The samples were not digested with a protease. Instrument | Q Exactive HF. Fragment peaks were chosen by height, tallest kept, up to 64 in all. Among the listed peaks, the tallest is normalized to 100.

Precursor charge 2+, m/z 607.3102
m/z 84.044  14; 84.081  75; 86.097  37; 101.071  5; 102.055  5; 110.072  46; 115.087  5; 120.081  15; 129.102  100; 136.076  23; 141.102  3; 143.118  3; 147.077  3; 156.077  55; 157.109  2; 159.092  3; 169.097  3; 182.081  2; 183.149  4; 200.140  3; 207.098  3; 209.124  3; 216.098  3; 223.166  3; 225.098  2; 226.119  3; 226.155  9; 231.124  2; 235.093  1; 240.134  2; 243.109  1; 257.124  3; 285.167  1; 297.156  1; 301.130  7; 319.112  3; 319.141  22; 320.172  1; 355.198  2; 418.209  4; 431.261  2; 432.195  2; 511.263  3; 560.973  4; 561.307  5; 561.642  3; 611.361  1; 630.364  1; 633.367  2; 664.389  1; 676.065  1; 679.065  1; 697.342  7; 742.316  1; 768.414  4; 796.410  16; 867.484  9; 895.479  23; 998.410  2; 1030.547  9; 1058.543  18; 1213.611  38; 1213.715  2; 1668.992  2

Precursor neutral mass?
Mass (neutral) 1212.606 Da, computed as (m/z − 1.00728) × 2.

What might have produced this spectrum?
- RQPEWVVYH [99%]

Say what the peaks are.
immonium E-H2O 84.044; immonium Q 101.071; immonium E 102.055; immonium H 110.072; immonium Y 136.076; y1+ 156.077; immonium W 159.092; b2+ 285.167; y2-H2O+ 301.130; y2+ 319.141; y3+ 418.209; b4+ 511.263; b5+ 697.342; a6+ 768.414; b6+ 796.410; a7+ 867.484; b7+ 895.479; a8+ 1030.547; b8+ 1058.543; precursor+ 1213.611

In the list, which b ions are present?
b2, b4, b5, b6, b7 and b8.

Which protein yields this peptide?
ATP-dependent RNA helicase DHX8 (DHX8, Q14562, Homo sapiens), residues 1144 to 1152.

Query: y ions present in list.
y1, y2 and y3.

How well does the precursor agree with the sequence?
Against the calculated m/z of 607.3093, the error is +1.5 ppm.